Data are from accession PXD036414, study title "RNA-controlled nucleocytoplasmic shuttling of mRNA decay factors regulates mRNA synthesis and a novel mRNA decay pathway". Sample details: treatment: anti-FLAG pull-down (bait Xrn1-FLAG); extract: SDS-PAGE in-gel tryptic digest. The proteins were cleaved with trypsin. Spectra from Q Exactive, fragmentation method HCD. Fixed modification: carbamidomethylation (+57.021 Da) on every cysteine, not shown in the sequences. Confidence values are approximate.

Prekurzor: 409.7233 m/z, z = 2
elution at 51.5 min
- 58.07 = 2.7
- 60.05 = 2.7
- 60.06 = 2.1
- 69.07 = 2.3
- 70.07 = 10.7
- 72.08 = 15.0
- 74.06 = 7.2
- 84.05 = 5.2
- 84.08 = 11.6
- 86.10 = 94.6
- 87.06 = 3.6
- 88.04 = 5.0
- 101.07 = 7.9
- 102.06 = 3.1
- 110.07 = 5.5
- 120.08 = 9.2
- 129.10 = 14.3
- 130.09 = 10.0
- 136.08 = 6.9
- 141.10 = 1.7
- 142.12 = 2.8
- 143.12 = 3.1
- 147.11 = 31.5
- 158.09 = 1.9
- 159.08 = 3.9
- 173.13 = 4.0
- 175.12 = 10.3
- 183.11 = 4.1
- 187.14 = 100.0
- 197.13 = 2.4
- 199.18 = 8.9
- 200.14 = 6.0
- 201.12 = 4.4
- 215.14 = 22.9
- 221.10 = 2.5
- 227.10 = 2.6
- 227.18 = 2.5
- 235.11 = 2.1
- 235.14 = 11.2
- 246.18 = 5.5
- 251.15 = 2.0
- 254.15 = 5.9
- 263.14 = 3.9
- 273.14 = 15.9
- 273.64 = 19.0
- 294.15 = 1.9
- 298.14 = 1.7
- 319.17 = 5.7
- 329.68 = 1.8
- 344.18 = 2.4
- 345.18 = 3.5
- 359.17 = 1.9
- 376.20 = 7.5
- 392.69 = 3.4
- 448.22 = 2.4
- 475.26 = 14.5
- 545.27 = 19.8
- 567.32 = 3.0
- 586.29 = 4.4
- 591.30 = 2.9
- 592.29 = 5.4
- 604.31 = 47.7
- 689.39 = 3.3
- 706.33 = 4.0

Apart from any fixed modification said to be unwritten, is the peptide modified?
No, none.

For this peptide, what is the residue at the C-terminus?
Arginine, symbol R.

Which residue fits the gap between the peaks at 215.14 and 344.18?
Difference 129.04, in line with glutamate (E) (residue mass 129.04).

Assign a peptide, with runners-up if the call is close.
TIEVSNR
Posterior probability: 90%

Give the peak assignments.
60.05 → immonium S
72.08 → immonium V
74.06 → a1
84.05 → immonium E-18
86.10 → immonium L/I
87.06 → immonium N
102.06 → immonium E
158.09 → y1-17
175.12 → y1
187.14 → a2
197.13 → b2-18
215.14 → b2
344.18 → b3
359.17 → y3-17
376.20 → y3
475.26 → y4
586.29 → y5-18
604.31 → y5